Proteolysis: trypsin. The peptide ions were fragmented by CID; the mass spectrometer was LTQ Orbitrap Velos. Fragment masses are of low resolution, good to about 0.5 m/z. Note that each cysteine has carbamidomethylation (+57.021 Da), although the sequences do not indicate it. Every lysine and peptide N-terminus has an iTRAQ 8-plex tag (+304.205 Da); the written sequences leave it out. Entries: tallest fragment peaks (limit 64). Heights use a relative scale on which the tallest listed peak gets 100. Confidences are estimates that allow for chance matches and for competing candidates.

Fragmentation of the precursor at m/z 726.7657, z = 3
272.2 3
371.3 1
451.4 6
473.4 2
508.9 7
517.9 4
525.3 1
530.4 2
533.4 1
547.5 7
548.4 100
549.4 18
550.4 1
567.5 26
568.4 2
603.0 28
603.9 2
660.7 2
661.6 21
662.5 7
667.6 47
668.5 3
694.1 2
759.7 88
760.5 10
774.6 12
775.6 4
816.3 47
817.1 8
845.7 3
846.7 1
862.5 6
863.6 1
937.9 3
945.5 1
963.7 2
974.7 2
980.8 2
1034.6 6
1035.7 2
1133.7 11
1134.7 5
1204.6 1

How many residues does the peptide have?
Residue count: 15.

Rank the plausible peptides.
DITEVTAVAEAILPK
Confidence: high
Other candidates: none close

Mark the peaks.
451.4 y1, 508.9 b7-18^2, 517.9 b7^2, 533.4 b2, 548.4 y2, 549.4 y2 M+1, 567.5 b8^2, 603.0 b9^2, 661.6 y3, 662.5 y3 M+1, 667.6 b10^2, 694.1 b11-18^2, 759.7 b12^2, 774.6 y4, 775.6 y4 M+1, 816.3 b13^2, 845.7 y5, 846.7 y5 M+1, 862.5 b5, 863.6 b5 M+1, 1034.6 b7, 1035.7 b7 M+1, 1133.7 b8, 1134.7 b8 M+1

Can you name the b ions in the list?
b2, b5, b7, b8, b9, b10, b12 and b13.

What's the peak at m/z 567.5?
The peak at m/z 567.5 comes from b8^2, that is, the first 8 residues (DITEVTAV), charge 2+.